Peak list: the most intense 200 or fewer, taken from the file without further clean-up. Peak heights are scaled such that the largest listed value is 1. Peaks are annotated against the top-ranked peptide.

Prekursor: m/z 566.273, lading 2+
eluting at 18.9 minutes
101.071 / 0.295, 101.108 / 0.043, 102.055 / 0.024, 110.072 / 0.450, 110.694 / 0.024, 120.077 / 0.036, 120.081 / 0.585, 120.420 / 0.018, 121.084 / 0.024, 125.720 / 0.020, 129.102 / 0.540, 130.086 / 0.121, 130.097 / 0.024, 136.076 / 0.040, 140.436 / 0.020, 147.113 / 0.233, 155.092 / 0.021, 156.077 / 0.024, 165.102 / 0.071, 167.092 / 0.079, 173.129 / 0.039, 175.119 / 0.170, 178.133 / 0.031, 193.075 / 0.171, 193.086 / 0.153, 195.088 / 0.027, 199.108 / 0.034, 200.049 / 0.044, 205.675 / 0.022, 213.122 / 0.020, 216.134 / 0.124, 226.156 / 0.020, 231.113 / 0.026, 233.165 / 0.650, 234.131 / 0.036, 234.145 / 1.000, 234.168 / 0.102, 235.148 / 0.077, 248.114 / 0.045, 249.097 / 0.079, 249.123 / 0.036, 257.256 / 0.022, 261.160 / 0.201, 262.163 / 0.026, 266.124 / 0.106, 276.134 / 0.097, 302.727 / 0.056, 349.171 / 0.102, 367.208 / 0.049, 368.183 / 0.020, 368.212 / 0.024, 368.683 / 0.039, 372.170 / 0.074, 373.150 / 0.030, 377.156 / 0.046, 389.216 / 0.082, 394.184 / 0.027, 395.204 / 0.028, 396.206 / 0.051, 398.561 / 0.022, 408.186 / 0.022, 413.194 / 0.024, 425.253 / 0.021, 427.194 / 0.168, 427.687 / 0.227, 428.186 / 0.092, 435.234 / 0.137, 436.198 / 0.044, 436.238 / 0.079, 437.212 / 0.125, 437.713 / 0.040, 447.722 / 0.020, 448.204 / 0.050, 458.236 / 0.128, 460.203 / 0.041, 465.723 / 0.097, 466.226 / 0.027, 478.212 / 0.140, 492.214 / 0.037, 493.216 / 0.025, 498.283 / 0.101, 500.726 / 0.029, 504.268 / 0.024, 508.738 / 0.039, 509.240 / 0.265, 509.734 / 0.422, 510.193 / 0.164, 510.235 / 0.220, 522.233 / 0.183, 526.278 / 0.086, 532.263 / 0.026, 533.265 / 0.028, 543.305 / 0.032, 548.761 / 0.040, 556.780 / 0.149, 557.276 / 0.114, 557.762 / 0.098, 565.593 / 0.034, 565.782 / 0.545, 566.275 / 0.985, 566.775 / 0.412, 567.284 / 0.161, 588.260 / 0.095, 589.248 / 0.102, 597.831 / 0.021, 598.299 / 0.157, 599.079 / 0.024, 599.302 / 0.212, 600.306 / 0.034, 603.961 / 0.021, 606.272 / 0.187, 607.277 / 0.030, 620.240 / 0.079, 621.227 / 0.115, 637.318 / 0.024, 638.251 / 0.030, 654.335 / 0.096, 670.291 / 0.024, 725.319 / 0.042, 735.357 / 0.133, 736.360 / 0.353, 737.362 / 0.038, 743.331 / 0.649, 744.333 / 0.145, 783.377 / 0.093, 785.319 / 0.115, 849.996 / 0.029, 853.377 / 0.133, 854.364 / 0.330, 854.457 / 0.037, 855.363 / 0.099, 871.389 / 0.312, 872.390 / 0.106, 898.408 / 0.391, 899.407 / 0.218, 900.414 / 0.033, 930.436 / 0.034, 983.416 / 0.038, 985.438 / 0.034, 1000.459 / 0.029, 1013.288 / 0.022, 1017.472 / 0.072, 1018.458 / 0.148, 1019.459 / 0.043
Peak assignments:
imm Q: 101.07
imm K: 101.11
imm E: 102.06
imm H: 110.07
imm F: 120.08
imm F M+1: 121.08
y1-H2O: 129.10
y1-NH3: 130.09
y1: 147.11
y2-H2O: 216.13
a2: 233.17
y2: 234.15
a2 M+1: 234.17
y2 M+1: 235.15
b2: 261.16
b2 M+1: 262.16
internal QH: 266.12
internal FQ: 276.13
y3: 349.17
y6^2: 372.17
b3: 389.22
internal QHQ: 394.18
internal FQH: 413.19
y7-H2O^2: 427.19
y7-NH3^2: 427.69
y7-NH3^2 M+1: 428.19
y7^2: 436.20
y4-H2O: 460.20
y4: 478.21
a4: 498.28
y8-H2O^2: 500.73
y8^2: 509.73
internal HQED: 510.19
y8^2 M+1: 510.24
b4: 526.28
prec-NH3^2: 557.76
prec^2: 566.28
prec^2 M+1: 566.78
y5-H2O: 588.26
y5-NH3: 589.25
y5: 606.27
y5 M+1: 607.28
b5: 654.34
y6-H2O: 725.32
y6: 743.33
y6 M+1: 744.33
b6: 783.38
y7-H2O: 853.38
y7-NH3: 854.36
y7-NH3 M+1: 855.36
y7: 871.39
y7 M+1: 872.39
b7: 898.41
b7 M+1: 899.41
b7 M+2: 900.41
b8: 985.44
y8: 1018.46
y8 M+1: 1019.46
What it could be: {"LFQHQEDSK": "99%"}
Intensity explained: 67%
Neutral mass: 1130.531 Da
Stretches of unproven order: none
Probably co-isolated: ISGHHYPYR [z=2] - y1 175.12, b4 395.20, y3 435.23, b5 532.26, y4 598.30, y5 735.36

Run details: Derived from Homo sapiens. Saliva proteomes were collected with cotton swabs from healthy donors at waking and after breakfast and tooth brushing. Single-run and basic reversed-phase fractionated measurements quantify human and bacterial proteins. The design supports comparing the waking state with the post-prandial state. How were the ions fragmented? By HCD.